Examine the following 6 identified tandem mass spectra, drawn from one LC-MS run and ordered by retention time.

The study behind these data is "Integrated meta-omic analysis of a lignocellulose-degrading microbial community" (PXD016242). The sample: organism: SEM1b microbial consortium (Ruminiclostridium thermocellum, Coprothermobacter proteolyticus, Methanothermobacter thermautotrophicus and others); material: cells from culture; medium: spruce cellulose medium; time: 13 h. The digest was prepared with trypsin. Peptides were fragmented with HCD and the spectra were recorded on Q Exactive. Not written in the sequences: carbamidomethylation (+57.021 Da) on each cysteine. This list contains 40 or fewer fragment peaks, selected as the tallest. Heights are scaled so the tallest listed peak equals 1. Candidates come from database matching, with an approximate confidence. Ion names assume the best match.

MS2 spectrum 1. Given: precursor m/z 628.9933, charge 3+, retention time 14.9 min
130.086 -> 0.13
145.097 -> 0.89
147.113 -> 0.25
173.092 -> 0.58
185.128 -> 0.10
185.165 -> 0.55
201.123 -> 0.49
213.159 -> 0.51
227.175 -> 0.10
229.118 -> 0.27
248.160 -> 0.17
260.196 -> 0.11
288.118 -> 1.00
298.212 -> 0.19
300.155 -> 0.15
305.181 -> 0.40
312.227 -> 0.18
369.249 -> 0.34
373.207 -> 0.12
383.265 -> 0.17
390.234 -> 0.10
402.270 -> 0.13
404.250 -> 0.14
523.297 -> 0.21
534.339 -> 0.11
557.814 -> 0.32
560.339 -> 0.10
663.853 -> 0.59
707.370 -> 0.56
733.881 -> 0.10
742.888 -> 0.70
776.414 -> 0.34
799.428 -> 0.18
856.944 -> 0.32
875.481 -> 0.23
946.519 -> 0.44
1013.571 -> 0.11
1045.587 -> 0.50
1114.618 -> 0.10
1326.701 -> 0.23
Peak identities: 130.09 (y1-NH3), 145.10 (a2), 147.11 (y1), 173.09 (b2), 185.13 (internal IA), 201.12 (internal DI-CO), 229.12 (internal DI), 248.16 (y2), 288.12 (b3), 300.16 (internal ADI), 305.18 (y3), 404.25 (y4), 557.81 (y10²⁺), 663.85 (y12²⁺), 707.37 (y13²⁺), 733.88 (y14-H2O²⁺), 742.89 (y14²⁺), 799.43 (y15²⁺), 856.94 (y16²⁺), 1013.57 (y9), 1114.62 (y10), 1326.70 (y12)
Candidate peptides:
#1 TADIASPDTPRENIVGTK | confident, 99%
PTMs: none
Likely interfering peptide: VIVAVSEGIKDK/2 at m/z 629.37, with 213.16 (b2), 312.23 (b3), 383.27 (b4), 390.23 (y3), 560.34 (y5), 776.41 (y7), 875.48 (y8), 946.52 (y9), 1045.59 (y10)

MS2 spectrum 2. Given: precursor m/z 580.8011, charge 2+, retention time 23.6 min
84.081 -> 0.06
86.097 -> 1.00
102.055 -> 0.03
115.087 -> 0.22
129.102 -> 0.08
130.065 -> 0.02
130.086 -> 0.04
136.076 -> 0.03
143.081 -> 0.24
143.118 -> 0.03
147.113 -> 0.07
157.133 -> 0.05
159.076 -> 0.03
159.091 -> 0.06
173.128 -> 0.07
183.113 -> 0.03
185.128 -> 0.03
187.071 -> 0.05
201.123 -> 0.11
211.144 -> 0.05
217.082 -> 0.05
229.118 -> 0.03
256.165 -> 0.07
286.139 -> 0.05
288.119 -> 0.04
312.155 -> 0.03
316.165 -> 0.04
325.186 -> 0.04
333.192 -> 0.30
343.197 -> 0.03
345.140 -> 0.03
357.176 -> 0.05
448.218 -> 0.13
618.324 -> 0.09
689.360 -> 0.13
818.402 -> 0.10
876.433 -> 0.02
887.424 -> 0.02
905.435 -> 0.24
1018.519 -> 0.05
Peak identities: 84.08 (imm(K-NH3)), 86.10 (imm(L/I)), 102.06 (imm(E)), 115.09 (a2), 129.10 (y1-H2O), 130.09 (y1-NH3), 143.08 (b2), 147.11 (y1), 157.13 (internal AL-CO), 159.09 (imm(W)), 173.13 (internal LS-CO), 183.11 (internal LS-H2O), 185.13 (internal AL), 201.12 (internal LS), 217.08 (internal SE), 229.12 (internal ID), 256.17 (b3), 286.14 (internal GID), 288.12 (internal SEA), 316.17 (y2-NH3), 325.19 (b4-H2O), 333.19 (y2), 343.20 (b4), 345.14 (internal SEAG), 357.18 (internal AGID), 448.22 (y3), 618.32 (y5), 689.36 (y6), 818.40 (y7), 887.42 (y8-H2O), 905.44 (y8), 1018.52 (y9)
Candidate peptides:
#1 AALSEAGIDWK | confident, 99%
PTMs: none

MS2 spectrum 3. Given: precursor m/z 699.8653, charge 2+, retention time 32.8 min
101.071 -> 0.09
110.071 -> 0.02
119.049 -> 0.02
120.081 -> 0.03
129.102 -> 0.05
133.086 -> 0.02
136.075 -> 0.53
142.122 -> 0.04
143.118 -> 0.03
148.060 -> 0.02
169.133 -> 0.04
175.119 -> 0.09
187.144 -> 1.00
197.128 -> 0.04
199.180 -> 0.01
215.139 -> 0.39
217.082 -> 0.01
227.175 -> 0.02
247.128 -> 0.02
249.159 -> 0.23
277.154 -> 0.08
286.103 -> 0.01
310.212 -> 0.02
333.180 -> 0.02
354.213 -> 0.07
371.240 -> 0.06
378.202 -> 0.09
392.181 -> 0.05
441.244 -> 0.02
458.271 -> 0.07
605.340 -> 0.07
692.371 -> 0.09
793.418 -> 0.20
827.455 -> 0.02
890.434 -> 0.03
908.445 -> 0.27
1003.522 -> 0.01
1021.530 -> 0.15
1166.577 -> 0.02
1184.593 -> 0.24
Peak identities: 120.08 (imm(F)), 136.08 (imm(Y)), 175.12 (y1), 187.14 (a2), 197.13 (b2-H2O), 215.14 (b2), 217.08 (internal DT), 249.16 (internal IY-CO), 277.15 (internal IY), 354.21 (y3-NH3), 371.24 (y3), 378.20 (b3), 392.18 (internal YLD), 441.24 (y4-NH3), 458.27 (y4), 605.34 (y5), 692.37 (y6), 793.42 (y7), 890.43 (y8-H2O), 908.45 (y8), 1003.52 (y9-H2O), 1021.53 (y9), 1166.58 (y10-H2O), 1184.59 (y10)
Candidate peptides:
#1 TIYLDTSFSPVR | confident, 99%
PTMs: none

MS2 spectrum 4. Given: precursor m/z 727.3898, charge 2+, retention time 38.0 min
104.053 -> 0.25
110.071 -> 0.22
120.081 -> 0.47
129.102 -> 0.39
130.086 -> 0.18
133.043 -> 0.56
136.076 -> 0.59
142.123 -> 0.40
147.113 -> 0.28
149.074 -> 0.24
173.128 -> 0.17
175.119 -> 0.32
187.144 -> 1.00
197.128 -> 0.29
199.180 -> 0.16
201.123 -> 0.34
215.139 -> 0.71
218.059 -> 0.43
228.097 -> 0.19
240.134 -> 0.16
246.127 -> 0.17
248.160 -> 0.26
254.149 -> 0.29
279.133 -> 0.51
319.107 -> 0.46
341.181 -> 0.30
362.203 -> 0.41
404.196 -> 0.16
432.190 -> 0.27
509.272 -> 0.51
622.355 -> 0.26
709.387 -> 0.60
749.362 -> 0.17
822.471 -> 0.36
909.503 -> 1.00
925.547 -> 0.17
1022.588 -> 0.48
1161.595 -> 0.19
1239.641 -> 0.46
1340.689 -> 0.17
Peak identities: 120.08 (imm(F)), 129.10 (y1-H2O), 130.09 (y1-NH3), 133.04 (imm(C(cam))), 147.11 (y1), 173.13 (internal LS-CO), 187.14 (a2), 197.13 (b2-H2O), 201.12 (internal LS), 215.14 (b2), 218.06 (internal GC), 248.16 (y2), 254.15 (b3-H2O), 319.11 (internal TGC), 362.20 (y3), 404.20 (a4), 432.19 (b4), 509.27 (y4), 622.36 (y5), 709.39 (y6), 822.47 (y7), 909.50 (y8), 1022.59 (y9), 1239.64 (y11), 1340.69 (y12)
Candidate peptides:
#1 ITGCLSLSLFNTK | confident, 99%
PTMs: only the fixed ones

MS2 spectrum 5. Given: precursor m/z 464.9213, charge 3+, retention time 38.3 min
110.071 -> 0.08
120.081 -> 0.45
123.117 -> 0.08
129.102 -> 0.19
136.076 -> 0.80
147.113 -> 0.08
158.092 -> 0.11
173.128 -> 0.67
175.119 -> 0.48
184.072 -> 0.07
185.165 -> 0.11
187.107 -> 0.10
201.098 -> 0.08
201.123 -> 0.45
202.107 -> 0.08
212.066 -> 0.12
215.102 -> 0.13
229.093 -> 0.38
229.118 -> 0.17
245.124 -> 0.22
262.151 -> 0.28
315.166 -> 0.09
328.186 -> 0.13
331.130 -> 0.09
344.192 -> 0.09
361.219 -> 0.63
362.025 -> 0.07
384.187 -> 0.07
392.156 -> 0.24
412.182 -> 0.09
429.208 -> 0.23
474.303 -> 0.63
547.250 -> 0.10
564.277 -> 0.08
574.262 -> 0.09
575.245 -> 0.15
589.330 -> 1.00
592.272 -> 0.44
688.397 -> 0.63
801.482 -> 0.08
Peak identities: 136.08 (imm(Y)), 158.09 (y1-NH3), 173.13 (a2), 175.12 (y1), 187.11 (internal VS), 201.10 (internal NN-CO), 201.12 (b2), 215.10 (internal VD), 229.09 (internal NN), 229.12 (internal DI), 245.12 (y2-NH3), 262.15 (y2), 315.17 (b3), 328.19 (internal IVD), 344.19 (y3-NH3), 361.22 (y3), 392.16 (internal NNY), 412.18 (b4-NH3), 429.21 (b4), 474.30 (y4), 564.28 (a5), 574.26 (b5-H2O), 575.25 (b5-NH3), 589.33 (y5), 592.27 (b5), 688.40 (y6), 801.48 (y7)
Candidate peptides:
#1 SINNYIVDIVSR | confident, 99%
PTMs: none

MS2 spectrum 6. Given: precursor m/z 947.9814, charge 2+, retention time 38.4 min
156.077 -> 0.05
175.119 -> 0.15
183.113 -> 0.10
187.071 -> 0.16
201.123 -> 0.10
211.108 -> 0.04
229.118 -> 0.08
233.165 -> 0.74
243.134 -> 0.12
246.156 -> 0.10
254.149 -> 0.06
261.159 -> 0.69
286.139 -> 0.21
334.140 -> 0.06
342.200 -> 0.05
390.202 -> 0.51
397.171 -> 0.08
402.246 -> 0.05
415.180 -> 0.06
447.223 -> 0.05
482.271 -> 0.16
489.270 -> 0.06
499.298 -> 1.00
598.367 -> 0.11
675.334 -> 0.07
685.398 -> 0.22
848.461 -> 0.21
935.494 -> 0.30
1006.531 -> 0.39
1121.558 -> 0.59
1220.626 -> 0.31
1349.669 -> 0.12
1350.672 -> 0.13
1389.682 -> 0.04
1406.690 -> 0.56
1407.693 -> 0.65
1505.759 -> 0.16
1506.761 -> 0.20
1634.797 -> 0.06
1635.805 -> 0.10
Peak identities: 175.12 (y1), 187.07 (internal GE), 201.12 (internal EV-CO), 211.11 (internal EV-H2O), 229.12 (internal EV), 233.17 (a2), 243.13 (internal LE), 246.16 (y2), 254.15 (internal VPG), 261.16 (b2), 286.14 (internal EVG), 342.20 (internal LEV), 390.20 (b3), 402.25 (y4), 415.18 (internal EVGE), 447.22 (internal YSVP), 482.27 (y5-NH3), 489.27 (b4), 499.30 (y5), 598.37 (y6), 675.33 (b6), 685.40 (y7), 848.46 (y8), 935.49 (y9), 1006.53 (y10), 1121.56 (y11), 1220.63 (y12), 1349.67 (y13), 1350.67 (y13 isotope), 1406.69 (y14), 1407.69 (y14 isotope), 1505.76 (y15), 1506.76 (y15 isotope), 1634.80 (y16), 1635.81 (y16 isotope)
Candidate peptides:
#1 FLEVGEVDASYSVPGVAR | confident, 99%
PTMs: none